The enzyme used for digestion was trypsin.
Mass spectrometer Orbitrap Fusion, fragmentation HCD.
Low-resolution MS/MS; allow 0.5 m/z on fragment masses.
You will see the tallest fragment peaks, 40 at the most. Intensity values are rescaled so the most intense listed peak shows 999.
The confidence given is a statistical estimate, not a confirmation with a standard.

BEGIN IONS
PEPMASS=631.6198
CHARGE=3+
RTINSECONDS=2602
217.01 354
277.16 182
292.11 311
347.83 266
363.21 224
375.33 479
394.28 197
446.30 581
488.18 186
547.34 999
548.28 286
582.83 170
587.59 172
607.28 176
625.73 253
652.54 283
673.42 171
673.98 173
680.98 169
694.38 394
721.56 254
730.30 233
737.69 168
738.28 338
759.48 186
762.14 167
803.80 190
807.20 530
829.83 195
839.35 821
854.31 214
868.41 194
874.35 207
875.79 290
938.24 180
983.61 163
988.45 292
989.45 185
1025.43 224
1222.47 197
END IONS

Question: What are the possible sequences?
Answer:
* DTPGHVNFSDEM[+15.9949]TASLR: 99%

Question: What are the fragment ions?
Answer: 375.33 (y3), 446.30 (y4), 547.34 (y5), 694.38 (y6), 347.83 (y6++), 1025.43 (y9), 762.14 (y13++), 839.35 (y15++), 217.01 (b2), 607.28 (b6), 868.41 (b8), 673.98 (b12++), 803.80 (b15++), 625.73 (parent-H2O+++), 548.28 (y5 isotope)

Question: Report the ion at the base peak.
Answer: Ion y5 is the peak at m/z 547.34: the last 5 residues (TASLR), charge 1+.

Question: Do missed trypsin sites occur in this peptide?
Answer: Missed cleavages: none.

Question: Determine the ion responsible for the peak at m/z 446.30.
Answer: The peak at m/z 446.30 is assigned to y4, which represents the last 4 residues (ASLR), charge 1+.